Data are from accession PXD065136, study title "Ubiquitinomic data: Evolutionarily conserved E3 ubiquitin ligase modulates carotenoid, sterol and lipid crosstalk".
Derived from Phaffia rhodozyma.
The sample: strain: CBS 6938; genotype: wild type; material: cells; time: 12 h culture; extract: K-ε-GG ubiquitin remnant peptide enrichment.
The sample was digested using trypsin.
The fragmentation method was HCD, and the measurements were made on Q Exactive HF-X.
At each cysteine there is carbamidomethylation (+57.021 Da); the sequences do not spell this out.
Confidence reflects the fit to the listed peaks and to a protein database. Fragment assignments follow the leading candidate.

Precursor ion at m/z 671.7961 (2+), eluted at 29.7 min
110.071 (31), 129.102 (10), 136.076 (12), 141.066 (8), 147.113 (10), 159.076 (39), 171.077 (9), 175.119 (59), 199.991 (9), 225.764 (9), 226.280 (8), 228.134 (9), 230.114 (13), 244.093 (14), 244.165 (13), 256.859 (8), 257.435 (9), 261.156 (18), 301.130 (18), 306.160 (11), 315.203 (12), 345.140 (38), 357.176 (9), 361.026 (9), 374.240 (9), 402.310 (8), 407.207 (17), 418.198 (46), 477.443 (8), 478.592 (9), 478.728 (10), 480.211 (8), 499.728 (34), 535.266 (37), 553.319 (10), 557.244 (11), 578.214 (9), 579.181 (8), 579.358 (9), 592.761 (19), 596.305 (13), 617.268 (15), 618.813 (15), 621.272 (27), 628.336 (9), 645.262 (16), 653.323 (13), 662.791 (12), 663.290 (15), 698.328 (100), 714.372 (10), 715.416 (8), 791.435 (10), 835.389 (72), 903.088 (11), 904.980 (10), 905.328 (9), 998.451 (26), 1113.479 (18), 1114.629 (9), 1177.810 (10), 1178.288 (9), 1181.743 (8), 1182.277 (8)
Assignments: 175.12 = y1 +R, 306.16 = y2 +M, 407.21 = y3 +T, 535.27 = y4 +Q, 698.33 = y5 +Y, 835.39 = y6 +H, 418.20 = y6^2, 998.45 = y7 +Y, 499.73 = y7^2, 1113.48 = y8 +D, 557.24 = y8^2, 592.76 = y9^2 +A, 621.27 = y10^2 +G, 159.08 = b2 +TG, 230.11 = b3 +A, 345.14 = b4 +D, 645.26 = b6 +YH, 141.07 = b2-H2O, 617.27 = a6, 662.79 = precursor-H2O^2, 244.09 = int(GAD), 301.13 = int(YH), 110.07 = immonium H, 136.08 = immonium Y, 663.29 = precursor-H2O^2 isotope
Rank 1: TGADYHYQTMR - 0.99
Modifications: none | Explained intensity: 65% | Taxon: Phaffia rhodozyma | Residues the ladder does not order: none